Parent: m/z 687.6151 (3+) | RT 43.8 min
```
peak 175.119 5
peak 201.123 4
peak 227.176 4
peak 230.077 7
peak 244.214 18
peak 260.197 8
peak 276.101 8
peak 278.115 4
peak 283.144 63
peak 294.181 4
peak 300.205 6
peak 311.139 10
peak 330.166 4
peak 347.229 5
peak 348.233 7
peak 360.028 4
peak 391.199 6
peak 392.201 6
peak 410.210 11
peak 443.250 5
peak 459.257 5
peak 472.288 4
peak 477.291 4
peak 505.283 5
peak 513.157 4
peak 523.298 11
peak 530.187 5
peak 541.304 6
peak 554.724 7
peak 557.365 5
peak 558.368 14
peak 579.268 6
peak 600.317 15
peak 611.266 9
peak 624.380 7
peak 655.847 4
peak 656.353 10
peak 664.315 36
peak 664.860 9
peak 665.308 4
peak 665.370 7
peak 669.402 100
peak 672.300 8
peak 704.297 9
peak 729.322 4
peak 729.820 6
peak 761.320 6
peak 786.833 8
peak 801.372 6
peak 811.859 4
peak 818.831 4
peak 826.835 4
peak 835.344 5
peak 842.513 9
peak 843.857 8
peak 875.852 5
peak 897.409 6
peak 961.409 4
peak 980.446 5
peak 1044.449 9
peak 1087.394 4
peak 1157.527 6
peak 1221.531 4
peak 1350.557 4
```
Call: FYNDNGEIM[Oxidation]C[Carbamidomethyl]HPC[Carbamidomethyl]M[Oxidation]LK
Match confidence: 99%
Chemical formula: C86H129N23O28S4
Precursor error: -1.2 ppm
Matched intensity: 43%
Cleavages seen: 11 of 15
From protein: LIM zinc finger domain containing protein (EHI_004170, C4LYP1)
Location: 123-138
Observed mass: 2059.823 Da
Residues the ladder does not order: F1-Y2, P12-M14, L15-K16
Identified fragments: 260.197 is y_2; 283.144 is a_2; 311.139 is b_2; 554.724 is y_8 2+; 579.268 is y_9-CH4SO 2+; 600.317 is y_5-CH4SO; 611.266 is y_9 2+; 664.315 is y_5; 672.300 is y_11-CH4SO 2+; 704.297 is y_11 2+; 729.322 is y_12-CH4SO 2+; 729.820 is y_12-CH4SO 2+ isotope; 761.320 is y_12 2+; 786.833 is y_13-CH4SO 2+; 801.372 is y_6; 818.831 is y_13 2+; 843.857 is y_14-CH4SO 2+; 875.852 is y_14 2+; 897.409 is y_7-CH4SO; 961.409 is y_7; 1044.449 is y_8-CH4SO; 1157.527 is y_9-CH4SO; 1221.531 is y_9; 1350.557 is y_10

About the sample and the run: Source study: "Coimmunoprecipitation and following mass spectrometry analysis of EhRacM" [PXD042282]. Taxon: Entamoeba histolytica HM-1:IMSS. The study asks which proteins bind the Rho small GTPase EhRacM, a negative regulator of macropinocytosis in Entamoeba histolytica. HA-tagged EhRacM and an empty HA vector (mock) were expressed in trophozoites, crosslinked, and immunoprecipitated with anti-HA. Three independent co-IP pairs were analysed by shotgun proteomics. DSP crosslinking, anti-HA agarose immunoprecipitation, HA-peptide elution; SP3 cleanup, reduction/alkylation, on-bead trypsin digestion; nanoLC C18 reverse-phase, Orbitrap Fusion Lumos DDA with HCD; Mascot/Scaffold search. Conditions of this sample: strain: HM-1:IMSS; material: trophozoites; genotype: HA-EhRacM overexpression; treatment: DSP crosslinking; medium: BIS medium; extract: anti-HA co-immunoprecipitation eluate. Protease: trypsin. Data were collected on Orbitrap Fusion Lumos.